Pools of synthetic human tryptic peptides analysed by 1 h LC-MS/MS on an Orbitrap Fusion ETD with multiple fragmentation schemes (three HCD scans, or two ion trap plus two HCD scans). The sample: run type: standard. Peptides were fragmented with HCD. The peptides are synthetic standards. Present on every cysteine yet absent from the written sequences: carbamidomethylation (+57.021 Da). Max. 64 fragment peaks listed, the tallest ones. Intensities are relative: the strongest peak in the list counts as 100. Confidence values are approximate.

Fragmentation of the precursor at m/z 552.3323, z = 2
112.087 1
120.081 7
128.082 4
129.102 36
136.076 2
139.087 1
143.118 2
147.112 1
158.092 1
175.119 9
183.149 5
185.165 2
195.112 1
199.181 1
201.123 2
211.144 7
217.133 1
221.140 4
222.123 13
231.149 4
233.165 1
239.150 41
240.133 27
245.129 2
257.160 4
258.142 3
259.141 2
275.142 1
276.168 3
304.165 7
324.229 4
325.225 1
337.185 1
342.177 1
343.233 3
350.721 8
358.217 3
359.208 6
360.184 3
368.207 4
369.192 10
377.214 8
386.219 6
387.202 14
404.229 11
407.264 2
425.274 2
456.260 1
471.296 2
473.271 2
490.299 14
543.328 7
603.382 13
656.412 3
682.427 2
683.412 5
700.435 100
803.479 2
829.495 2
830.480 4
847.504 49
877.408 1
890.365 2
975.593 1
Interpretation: QKFPLLTTR
Estimated confidence: very high
Modified residues: none; Calculated mass: 1102.6499 Da; Explained intensity: 76%; Stretches of unproven order: none
Fragment matches: 112.087: immonium R-17, 120.081: immonium F, 158.092: y1-17, 175.119: y1, 183.149: int(PL-28), 211.144: int(PL), 217.133: int(FP-28), 239.150: b2-18, 240.133: b2-17, 245.129: int(FP), 257.160: b2, 259.141: y2-17, 276.168: y2, 324.229: int(PLL), 350.721: y6^2+, 359.208: y3-18, 360.184: y3-17, 377.214: y3, 386.219: b3-18, 387.202: b3-17, 404.229: b3, 425.274: int(PLLT), 471.296: int(FPLL), 473.271: y4-17, 490.299: y4, 543.328: parent-18^2+, 603.382: y5, 682.427: y6-18, 683.412: y6-17, 700.435: y6, 829.495: y7-18, 830.480: y7-17, 847.504: y7, 975.593: y8